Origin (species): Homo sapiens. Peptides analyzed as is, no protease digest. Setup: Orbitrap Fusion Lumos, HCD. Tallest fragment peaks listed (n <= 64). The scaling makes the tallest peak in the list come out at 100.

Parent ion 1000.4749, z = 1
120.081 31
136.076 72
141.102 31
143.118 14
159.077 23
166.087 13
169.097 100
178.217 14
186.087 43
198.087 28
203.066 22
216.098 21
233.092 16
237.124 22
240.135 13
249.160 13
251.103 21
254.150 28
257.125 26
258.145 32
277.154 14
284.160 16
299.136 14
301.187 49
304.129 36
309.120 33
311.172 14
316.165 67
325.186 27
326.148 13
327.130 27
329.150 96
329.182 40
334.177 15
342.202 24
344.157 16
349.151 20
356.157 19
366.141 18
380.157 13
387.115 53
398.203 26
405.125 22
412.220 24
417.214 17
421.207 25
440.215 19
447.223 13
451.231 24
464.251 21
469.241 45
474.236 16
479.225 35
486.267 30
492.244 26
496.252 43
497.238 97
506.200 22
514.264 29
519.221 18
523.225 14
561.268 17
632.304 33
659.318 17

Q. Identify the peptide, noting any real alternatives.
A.
  GQASGLYSAF (99%)

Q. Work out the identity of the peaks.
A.
m/z 120.081: imm F
m/z 136.076: imm Y
m/z 166.087: y1
m/z 186.087: b2
m/z 198.087: int ASG-H2O
m/z 216.098: int ASG
m/z 237.124: y2
m/z 240.135: int SGL-H2O
m/z 257.125: b3
m/z 258.145: int SGL
m/z 329.182: int ASGL
m/z 334.177: int GLY
m/z 344.157: b4
m/z 421.207: int SGLY
m/z 486.267: a6
m/z 496.252: b6-H2O
m/z 497.238: b6-NH3
m/z 514.264: b6
m/z 659.318: b7-H2O

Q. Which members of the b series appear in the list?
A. b2, b3, b4 and b6.

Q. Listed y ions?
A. y1 and y2.

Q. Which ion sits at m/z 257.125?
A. The peak at m/z 257.125 is assigned to b3, which represents the first 3 residues (GQA), charge 1+.